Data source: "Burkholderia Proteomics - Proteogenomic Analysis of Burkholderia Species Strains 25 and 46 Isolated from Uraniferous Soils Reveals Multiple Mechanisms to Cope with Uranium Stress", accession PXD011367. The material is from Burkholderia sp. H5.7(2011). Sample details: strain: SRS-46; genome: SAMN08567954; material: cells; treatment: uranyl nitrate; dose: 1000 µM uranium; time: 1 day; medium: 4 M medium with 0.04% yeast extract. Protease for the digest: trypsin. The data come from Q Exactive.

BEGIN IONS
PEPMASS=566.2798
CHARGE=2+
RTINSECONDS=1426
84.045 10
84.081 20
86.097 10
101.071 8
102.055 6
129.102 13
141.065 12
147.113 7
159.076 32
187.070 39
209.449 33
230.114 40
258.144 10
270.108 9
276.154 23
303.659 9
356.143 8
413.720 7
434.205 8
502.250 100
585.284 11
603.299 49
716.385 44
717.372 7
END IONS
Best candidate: GETQLTPEEK
Confidence: secure, 99%
Not ruled out: n/a
Precursor error: -0.4 ppm
Intensity explained: 87%
Order not fixed by the main ion series: G1-E2, T3-Q4, P7-E8
Ion assignments: 84.045 is imm(E-H2O) | 84.081 is imm(K-NH3) | 86.097 is imm(L/I) | 101.071 is imm(Q) | 102.055 is imm(E) | 129.102 is y1-H2O | 147.113 is y1 | 159.076 is a2 | 187.070 is b2 | 230.114 is internal TQ | 258.144 is y2-H2O | 270.108 is b3-H2O | 276.154 is y2 | 356.143 is internal PEE | 413.720 is y7-H2O++ | 502.250 is y4 | 585.284 is y5-H2O | 603.299 is y5 | 716.385 is y6